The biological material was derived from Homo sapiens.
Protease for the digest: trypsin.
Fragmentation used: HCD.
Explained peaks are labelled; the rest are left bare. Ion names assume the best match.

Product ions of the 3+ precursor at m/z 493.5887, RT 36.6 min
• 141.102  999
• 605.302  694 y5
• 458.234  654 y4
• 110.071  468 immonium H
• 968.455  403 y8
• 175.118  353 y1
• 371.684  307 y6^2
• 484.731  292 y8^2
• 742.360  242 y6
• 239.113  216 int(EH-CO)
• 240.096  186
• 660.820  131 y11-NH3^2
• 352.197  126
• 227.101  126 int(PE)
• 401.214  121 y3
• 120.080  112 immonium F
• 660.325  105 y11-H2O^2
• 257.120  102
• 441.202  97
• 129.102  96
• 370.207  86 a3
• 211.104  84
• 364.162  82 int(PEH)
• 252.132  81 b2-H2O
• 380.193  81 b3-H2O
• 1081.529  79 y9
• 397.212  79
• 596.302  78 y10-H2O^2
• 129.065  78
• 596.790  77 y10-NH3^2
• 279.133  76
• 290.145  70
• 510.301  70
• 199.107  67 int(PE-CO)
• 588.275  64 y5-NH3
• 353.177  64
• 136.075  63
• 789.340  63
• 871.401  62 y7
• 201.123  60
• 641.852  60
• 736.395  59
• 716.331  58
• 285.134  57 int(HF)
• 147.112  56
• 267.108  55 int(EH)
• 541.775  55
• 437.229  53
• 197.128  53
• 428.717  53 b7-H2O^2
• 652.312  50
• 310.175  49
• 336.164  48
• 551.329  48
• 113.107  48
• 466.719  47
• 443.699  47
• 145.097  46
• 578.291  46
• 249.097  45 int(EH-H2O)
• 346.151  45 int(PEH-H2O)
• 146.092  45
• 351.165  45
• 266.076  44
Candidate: [Acetyl]-VQQLPEHFGPER
How sure: 90%
Molecular formula: C66H99N19O20; Monoisotopic mass: 1477.7314 Da; Matched intensity: 62%; Bonds covered: 8 of 11; Measured neutral mass: 1477.744 Da; Residues the ladder does not order: V1-Q3, P10-E11